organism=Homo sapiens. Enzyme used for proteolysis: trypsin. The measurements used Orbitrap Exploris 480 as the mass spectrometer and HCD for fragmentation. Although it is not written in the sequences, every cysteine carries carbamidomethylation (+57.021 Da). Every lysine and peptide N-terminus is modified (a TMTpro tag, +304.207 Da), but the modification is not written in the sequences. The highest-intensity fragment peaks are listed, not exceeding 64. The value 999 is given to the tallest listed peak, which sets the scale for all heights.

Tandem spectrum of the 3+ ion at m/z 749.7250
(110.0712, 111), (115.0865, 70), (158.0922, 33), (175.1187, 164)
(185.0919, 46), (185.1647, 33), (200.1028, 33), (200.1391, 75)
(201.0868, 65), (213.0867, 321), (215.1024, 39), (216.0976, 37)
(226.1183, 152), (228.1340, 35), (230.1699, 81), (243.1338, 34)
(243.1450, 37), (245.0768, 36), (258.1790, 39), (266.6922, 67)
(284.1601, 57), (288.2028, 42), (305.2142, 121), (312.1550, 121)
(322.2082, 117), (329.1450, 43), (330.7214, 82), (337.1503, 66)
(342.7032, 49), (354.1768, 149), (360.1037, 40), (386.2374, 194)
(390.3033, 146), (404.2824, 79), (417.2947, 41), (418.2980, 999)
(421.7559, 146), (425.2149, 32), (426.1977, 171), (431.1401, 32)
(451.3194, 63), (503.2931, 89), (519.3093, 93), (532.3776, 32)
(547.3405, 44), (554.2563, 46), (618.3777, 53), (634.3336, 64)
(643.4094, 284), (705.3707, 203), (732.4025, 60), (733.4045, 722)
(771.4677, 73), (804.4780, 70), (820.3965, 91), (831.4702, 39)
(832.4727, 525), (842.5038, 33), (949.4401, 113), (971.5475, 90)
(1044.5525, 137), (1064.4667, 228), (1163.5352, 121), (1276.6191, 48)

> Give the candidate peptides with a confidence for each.
IPQQAELVDEDAMSQIR
Estimated confidence: 0.99

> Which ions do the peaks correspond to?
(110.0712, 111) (n/a), (115.0865, 70) (n/a), (158.0922, 33) (y1-17), (175.1187, 164) (y1)
(185.0919, 46) (n/a), (185.1647, 33) (n/a), (200.1028, 33) (n/a), (200.1391, 75) (n/a)
(201.0868, 65) (n/a), (213.0867, 321) (n/a), (215.1024, 39) (n/a), (216.0976, 37) (n/a)
(226.1183, 152) (n/a), (228.1340, 35) (n/a), (230.1699, 81) (n/a), (243.1338, 34) (n/a)
(243.1450, 37) (y4-18^2), (245.0768, 36) (n/a), (258.1790, 39) (n/a), (266.6922, 67) (n/a)
(284.1601, 57) (n/a), (288.2028, 42) (y2), (305.2142, 121) (whole tag), (312.1550, 121) (n/a)
(322.2082, 117) (n/a), (329.1450, 43) (QAE internal), (330.7214, 82) (n/a), (337.1503, 66) (n/a)
(342.7032, 49) (n/a), (354.1768, 149) (PQQ internal), (360.1037, 40) (DED internal), (386.2374, 194) (n/a)
(390.3033, 146) (a1), (404.2824, 79) (n/a), (417.2947, 41) (n/a), (418.2980, 999) (b1)
(421.7559, 146) (n/a), (425.2149, 32) (PQQA internal), (426.1977, 171) (n/a), (431.1401, 32) (DEDA internal)
(451.3194, 63) (n/a), (503.2931, 89) (y4), (519.3093, 93) (n/a), (532.3776, 32) (n/a)
(547.3405, 44) (n/a), (554.2563, 46) (PQQAE internal), (618.3777, 53) (n/a), (634.3336, 64) (y5)
(643.4094, 284) (b3), (705.3707, 203) (y6), (732.4025, 60) (n/a), (733.4045, 722) (n/a)
(771.4677, 73) (b4), (804.4780, 70) (n/a), (820.3965, 91) (y7), (831.4702, 39) (n/a)
(832.4727, 525) (n/a), (842.5038, 33) (b5), (949.4401, 113) (y8), (971.5475, 90) (b6)
(1044.5525, 137) (n/a), (1064.4667, 228) (y9), (1163.5352, 121) (y10), (1276.6191, 48) (y11)

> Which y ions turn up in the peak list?
y1, y2, y4, y5, y6, y7, y8, y9, y10 and y11.

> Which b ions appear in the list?
b1, b3, b4, b5 and b6.